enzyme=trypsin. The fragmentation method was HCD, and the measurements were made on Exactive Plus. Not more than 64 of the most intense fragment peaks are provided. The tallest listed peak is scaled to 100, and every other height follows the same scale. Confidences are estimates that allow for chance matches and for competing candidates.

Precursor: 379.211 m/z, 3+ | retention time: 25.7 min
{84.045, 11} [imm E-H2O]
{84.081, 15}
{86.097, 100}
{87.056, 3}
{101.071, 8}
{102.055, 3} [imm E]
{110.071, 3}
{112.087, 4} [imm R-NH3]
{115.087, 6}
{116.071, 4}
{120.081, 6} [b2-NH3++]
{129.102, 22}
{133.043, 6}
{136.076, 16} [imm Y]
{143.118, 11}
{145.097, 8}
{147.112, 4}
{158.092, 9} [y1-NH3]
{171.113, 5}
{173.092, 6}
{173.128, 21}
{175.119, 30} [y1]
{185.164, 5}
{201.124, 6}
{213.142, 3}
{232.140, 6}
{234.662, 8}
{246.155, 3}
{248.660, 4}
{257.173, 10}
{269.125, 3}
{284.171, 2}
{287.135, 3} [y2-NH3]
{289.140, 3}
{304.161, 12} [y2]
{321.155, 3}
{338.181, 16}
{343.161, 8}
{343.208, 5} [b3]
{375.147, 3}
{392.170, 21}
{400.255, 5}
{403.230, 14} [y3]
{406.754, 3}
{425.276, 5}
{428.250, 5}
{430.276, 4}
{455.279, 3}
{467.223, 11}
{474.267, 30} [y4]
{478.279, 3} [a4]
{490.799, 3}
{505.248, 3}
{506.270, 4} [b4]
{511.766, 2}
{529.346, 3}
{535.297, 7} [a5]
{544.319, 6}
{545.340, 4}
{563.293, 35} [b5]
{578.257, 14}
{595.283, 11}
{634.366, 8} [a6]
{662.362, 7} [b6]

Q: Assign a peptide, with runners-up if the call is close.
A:
#1 RVSYGVAVER, probability 0.99

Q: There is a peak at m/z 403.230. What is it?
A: For m/z 403.230, the assignment is y3: the last 3 residues (VER), charge 1+.

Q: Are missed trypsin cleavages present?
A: Yes, 1; the enzyme did not cut after R1.

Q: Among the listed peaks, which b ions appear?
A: b3, b4, b5 and b6.

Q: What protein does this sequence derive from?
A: Large ribosomal subunit protein bL19 (rplS, Q2RJV3), residues 62 to 71 (not unique: other genes encoding it, 1).